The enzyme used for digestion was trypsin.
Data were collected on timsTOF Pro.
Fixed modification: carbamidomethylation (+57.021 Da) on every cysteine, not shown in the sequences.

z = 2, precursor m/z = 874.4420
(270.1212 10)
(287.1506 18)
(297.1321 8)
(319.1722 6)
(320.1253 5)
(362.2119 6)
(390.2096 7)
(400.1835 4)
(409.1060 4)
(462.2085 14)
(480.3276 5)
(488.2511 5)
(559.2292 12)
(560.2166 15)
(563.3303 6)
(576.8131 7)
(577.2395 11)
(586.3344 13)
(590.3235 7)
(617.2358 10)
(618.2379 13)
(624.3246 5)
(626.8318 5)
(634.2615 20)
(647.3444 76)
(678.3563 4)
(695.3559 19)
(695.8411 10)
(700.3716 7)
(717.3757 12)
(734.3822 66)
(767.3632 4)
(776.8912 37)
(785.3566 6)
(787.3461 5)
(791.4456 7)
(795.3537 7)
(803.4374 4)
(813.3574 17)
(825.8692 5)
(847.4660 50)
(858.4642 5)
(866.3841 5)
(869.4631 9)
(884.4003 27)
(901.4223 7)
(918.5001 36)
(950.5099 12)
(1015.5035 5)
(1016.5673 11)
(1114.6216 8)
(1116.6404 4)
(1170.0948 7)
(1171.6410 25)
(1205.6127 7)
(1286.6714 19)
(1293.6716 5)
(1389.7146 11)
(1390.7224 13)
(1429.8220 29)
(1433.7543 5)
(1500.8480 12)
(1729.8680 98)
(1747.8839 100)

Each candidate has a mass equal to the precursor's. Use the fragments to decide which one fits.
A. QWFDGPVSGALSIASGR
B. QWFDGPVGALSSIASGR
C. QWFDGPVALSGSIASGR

C, namely QWFDGPVALSGSIASGR.

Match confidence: confident, 99%
Assigned peaks: 287.1506 a2 | 297.1321 b2-H2O | 319.1722 y3 | 320.1253 int FDG | 390.2096 y4 | 462.2085 b3 | 559.2292 b4-H2O | 560.2166 b4-NH3 | 577.2395 b4 | 586.3344 y13++ | 590.3235 y6 | 617.2358 b5-NH3 | 634.2615 b5 | 647.3444 y7 | 717.3757 y15++ | 734.3822 y8 | 813.3574 b7-NH3 | 847.4660 y9 | 884.4003 b8-NH3 | 901.4223 b8 | 918.5001 y10 | 1114.6216 y12 | 1171.6410 y13 | 1286.6714 y14 | 1433.7543 y15 | 1747.8839 p